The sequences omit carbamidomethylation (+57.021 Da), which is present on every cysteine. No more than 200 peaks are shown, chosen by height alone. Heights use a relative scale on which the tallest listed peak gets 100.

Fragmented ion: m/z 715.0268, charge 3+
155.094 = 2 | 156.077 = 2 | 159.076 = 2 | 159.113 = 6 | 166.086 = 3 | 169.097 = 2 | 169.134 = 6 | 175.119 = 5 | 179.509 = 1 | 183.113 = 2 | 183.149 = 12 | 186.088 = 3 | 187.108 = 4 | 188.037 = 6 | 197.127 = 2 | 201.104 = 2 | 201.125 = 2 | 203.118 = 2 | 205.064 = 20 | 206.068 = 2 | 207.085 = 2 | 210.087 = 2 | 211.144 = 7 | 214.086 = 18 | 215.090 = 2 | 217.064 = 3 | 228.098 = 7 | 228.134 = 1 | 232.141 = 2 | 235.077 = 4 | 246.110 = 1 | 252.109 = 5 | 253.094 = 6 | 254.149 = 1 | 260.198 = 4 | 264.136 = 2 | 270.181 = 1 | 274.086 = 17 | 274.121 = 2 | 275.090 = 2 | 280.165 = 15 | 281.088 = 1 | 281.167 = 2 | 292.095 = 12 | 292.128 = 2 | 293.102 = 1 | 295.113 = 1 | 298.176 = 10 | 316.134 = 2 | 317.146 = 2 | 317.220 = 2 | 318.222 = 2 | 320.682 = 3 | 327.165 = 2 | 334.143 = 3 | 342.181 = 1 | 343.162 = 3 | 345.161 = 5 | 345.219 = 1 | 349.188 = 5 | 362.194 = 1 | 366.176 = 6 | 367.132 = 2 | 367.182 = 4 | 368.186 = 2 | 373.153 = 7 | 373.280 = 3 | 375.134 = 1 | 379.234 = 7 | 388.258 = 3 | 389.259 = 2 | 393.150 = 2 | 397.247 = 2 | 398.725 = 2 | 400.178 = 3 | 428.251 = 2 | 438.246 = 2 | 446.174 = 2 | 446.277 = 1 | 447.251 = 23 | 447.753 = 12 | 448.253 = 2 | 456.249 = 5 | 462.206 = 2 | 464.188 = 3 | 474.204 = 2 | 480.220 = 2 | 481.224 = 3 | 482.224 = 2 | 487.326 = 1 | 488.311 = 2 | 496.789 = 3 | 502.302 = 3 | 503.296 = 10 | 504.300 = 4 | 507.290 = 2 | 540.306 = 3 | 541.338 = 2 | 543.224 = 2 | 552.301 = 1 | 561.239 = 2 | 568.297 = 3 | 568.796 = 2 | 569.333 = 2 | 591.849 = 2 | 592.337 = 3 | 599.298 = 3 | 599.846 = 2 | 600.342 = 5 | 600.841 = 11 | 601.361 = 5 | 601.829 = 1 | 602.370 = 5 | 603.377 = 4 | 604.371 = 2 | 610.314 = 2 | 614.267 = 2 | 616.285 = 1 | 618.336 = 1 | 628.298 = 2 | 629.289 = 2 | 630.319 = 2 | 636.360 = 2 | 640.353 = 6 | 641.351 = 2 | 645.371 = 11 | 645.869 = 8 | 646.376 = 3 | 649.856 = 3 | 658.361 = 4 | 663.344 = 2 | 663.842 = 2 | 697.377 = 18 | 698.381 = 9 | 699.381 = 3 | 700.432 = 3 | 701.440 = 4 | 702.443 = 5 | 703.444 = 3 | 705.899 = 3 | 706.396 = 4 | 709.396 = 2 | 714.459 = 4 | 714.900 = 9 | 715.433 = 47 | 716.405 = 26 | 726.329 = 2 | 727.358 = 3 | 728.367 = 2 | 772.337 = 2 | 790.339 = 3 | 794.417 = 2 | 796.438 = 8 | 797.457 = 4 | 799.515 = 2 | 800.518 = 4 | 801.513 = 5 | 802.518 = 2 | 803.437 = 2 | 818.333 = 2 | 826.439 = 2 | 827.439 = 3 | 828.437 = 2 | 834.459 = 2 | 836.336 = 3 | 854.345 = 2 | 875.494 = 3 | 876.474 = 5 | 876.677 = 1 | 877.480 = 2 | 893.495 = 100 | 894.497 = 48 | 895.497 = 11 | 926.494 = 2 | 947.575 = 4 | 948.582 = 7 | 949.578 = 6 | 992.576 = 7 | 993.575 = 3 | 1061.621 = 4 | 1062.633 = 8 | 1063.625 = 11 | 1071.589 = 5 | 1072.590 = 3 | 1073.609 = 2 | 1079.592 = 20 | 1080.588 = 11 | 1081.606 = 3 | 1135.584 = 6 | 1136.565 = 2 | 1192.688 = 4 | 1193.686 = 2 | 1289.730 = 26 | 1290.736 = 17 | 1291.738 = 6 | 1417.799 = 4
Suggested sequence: GM(ox)SVM(ox)STGAPISVPVGHGTLGR (prob. 99%)
Modified residues: oxidation on M2 and oxidation on M5
Mass error: +1.1 ppm
Explained intensity: 57%
Bond coverage: 17 of 21
Source protein: ATP synthase subunit beta (atpD, Q1LHL0)
Precursor neutral mass: 2142.059 Da
Residues the ladder does not order: G1-M2, V4-M5, S6-T7, G8-A9
Ions assigned: 893.50 y9+, 894.50 y19-CH4SO++, 1289.73 y13+, 447.25 y9++, 205.06 b2+, 1079.59 y11+, 697.38 y7+, 274.09 b3-H2O+, 1290.74 y13+ M+1, 280.17 int PIS-H2O, 447.75 y9++ M+1, 292.10 b3+, 183.15 int PI-CO, 645.37 y13++, 1080.59 y11+ M+1, 503.30 y5+, 298.18 int PIS, 698.38 y7+ M+1, 645.87 y13++ M+1, 796.44 y8+, 211.14 int PI, 373.15 b4-H2O+, 992.58 y10+, 228.10 b3-CH4SO+, 1291.74 y13+ M+2, 640.35 y6+, 169.13 int VP-CO, 159.11 int SV-CO, 175.12 y1+, 252.11 int GHG, 876.47 y9-NH3+, 349.19 y7++, 187.11 int SV, 235.08 int M(ox)S, 1192.69 y12+, 504.30 y5+ M+1, 1417.80 y15+, 320.68 y6++, 875.49 y9-H2O+, 646.38 y13++ M+2, 836.34 b9-H2O+, 993.58 y10+ M+1, 496.79 y10++, 217.06 int M(ox)S-H2O, 334.14 int M(ox)SV, 790.34 b9-CH4SO+, 699.38 y7+ M+2, 540.31 y11++, 474.20 b5-CH4SO+, 854.35 b9+, 438.25 y9-H2O++, 397.25 int PISV, 317.15 int STGA, 926.49 y19++, 448.25 y9++ M+2, 641.35 y6+ M+1, 327.17 b4-CH4SO+, 197.13 int VP, 803.44 y17++, 281.17 int PIS-H2O M+1, 709.40 y15++, 159.08 int TG, 1193.69 y12+ M+1, 316.13 int M(ox)SV-H2O, 275.09 b3-H2O+ M+1, 398.73 y8++, 232.14 y2+, 877.48 y9-NH3+ M+1, 201.13 int IS, 636.36 y13-H2O++, 183.11 int IS-H2O, 169.10 int AP, 206.07 b2+ M+1, 561.24 b6-CH4SO+, 446.28 y4+, 254.15 int PVG, 246.11 int STG, 345.22 y3+

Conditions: The sample under study is from Cupriavidus metallidurans CH34. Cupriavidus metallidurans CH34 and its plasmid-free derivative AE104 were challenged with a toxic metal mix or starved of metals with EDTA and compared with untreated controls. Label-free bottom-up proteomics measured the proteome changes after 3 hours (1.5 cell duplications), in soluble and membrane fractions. Experimental condition: medium: Tris-buffered mineral salt medium with sodium gluconate. The protease used was trypsin. MS instrument: Orbitrap Exploris 480 | fragmentation: HCD.